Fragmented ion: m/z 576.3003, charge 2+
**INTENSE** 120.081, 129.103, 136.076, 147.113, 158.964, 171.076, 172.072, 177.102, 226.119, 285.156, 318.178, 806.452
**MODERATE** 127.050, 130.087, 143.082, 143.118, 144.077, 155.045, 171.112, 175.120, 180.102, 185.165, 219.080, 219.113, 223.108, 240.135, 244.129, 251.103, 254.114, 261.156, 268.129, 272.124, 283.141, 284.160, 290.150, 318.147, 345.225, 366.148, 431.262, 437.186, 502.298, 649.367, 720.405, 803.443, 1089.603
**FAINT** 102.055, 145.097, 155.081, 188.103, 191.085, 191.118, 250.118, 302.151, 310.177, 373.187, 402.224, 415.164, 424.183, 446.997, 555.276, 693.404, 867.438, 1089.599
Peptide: NGIM[+15.9949]AFAIGNK
Reliability: firm, 99%
Could also be: nothing close
Modifications: oxidation on M4
Elemental formula: C50H82N14O15S
Backbone bonds with an ion: 9 of 10
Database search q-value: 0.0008
Neutral mass: 1150.586 Da
Order not fixed by the main ion series: N1-G2
Assignments: 120.08 = imm. F, 129.10 = y1-H2O, 130.09 = y1-NH3, 144.08 = a2, 147.11 = y1, 155.05 = b2-NH3, 172.07 = b2, 244.13 = y2-NH3, 261.16 = y2, 268.13 = b3-NH3, 285.16 = b3, 290.15 = int AFA, 318.15 = int GIM[+15.9949], 318.18 = y3, 366.15 = int M[+15.9949]AF, 415.16 = b4-NH3, 431.26 = y4, 437.19 = int M[+15.9949]AFA, 502.30 = y5, 649.37 = y6, 720.41 = y7, 803.44 = y8-CH4SO, 867.44 = y8

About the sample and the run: Sample from Equus caballus. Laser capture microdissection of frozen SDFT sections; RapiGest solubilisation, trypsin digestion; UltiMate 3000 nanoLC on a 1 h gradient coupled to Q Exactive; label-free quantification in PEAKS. Sample details: material: superficial digital flexor tendon interfascicular matrix; time: foetus (6-9 months gestation). Digestion enzyme: trypsin. Analysis was carried out on Q Exactive.